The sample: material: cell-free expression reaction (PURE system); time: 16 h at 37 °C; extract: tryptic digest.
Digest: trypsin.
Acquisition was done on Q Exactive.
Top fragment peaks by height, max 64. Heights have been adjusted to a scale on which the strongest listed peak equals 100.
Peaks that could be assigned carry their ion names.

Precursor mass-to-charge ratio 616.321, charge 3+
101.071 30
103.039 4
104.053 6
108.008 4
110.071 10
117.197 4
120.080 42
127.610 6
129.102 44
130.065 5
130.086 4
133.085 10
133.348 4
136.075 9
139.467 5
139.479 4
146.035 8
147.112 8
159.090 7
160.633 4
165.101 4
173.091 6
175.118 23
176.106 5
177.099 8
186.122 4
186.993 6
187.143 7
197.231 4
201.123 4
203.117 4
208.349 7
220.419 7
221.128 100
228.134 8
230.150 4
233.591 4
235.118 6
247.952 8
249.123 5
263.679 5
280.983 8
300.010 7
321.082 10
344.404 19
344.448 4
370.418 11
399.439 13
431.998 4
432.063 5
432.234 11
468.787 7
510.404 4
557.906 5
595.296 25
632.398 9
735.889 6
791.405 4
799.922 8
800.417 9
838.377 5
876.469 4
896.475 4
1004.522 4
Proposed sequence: no peptide assigned
Measured neutral mass: 1845.941 Da